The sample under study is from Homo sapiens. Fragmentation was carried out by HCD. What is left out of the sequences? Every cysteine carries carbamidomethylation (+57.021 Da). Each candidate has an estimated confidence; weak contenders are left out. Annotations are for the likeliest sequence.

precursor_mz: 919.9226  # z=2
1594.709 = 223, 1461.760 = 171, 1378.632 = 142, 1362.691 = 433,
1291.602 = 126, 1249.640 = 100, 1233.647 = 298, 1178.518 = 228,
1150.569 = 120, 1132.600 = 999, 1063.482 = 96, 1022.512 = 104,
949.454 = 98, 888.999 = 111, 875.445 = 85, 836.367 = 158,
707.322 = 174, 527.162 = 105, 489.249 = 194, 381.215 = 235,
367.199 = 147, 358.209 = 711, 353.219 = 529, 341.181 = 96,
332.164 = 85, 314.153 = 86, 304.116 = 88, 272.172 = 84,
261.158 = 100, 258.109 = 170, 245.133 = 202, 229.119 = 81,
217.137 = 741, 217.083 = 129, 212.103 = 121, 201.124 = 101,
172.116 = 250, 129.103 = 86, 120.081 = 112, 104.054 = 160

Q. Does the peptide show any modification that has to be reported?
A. No modifications to list.

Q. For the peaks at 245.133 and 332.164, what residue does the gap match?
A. The gap equals 87.031 and corresponds to serine (S), which has a residue mass of 87.032.

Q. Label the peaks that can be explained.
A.
* 261.16 = y2
* 358.21 = y3
* 489.25 = y4
* 707.32 = y6
* 836.37 = y7
* 949.45 = y8
* 1063.48 = y9
* 1178.52 = y10
* 1291.60 = y11
* 1378.63 = y12
* 1594.71 = y14
* 245.13 = b2
* 332.16 = b3
* 129.10 = y1-H2O
* 341.18 = y3-NH3
* 314.15 = b3-H2O
* 217.14 = a2
* 201.12 = internal-IS
* 212.10 = internal-PN
* 217.08 = internal-SE
* 229.12 = internal-LD
* 304.12 = internal-SES
* 104.05 = imm(M)

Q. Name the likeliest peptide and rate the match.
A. MISESLDNLESMMPNK - 99%

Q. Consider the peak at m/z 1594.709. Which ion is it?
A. m/z: 1594.709 | Ion: y14 | Description: the last 14 residues (SESLDNLESMMPNK), charge 1+

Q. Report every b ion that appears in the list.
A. b2 and b3.

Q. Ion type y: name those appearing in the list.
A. y2, y3, y4, y6, y7, y8, y9, y10, y11, y12 and y14.